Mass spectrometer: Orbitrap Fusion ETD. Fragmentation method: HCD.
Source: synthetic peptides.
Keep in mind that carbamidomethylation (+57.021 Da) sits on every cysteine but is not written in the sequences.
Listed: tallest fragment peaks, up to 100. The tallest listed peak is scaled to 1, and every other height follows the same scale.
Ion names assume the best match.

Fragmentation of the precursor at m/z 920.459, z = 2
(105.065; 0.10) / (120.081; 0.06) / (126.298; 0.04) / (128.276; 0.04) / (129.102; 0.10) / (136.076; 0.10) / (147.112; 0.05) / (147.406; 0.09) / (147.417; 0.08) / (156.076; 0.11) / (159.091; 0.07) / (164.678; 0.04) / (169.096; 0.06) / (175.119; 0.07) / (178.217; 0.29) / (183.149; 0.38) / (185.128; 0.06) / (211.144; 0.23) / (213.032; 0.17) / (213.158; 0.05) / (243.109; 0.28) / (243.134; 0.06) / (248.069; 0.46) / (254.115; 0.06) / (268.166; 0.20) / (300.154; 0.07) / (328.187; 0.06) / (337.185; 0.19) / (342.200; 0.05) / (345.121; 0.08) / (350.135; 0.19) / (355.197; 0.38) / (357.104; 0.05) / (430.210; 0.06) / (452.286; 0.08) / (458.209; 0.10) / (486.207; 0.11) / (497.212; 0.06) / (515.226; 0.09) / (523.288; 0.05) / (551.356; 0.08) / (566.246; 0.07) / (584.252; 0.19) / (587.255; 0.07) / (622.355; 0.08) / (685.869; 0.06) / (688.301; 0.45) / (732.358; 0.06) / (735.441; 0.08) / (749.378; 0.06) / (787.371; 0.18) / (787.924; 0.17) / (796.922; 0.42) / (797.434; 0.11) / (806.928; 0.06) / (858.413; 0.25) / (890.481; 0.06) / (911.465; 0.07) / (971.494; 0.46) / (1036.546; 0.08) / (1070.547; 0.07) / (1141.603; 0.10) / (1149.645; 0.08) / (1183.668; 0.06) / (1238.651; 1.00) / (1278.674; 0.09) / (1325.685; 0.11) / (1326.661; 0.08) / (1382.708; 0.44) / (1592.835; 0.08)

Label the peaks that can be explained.
y1 = 156.08, immonium W = 159.09, int PA = 169.10, int PL-CO = 183.15, int LA = 185.13, int PL = 211.14, int VL = 213.16, y2 = 243.11, b2 = 248.07, int PLG = 268.17, b3 = 345.12, int PLGS = 355.20, a4 = 430.21, int PAVLA = 452.29, b4 = 458.21, y4 = 486.21, b5-H2O = 497.21, b5 = 515.23, int PLGSPA = 523.29, int PAVLAV = 551.36, b6-H2O = 584.25, y5 = 587.26, y6 = 688.30, y7 = 787.37, y16-H2O++ = 787.92, y16++ = 796.92, y16++ 13C = 797.43, y8 = 858.41, y9 = 971.49, y10 = 1070.55, y11 = 1141.60, y12 = 1238.65, y13 = 1325.69, y14 = 1382.71, y16 = 1592.84

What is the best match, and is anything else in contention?
SCPLGSPAVLAVTTGWSH (99%)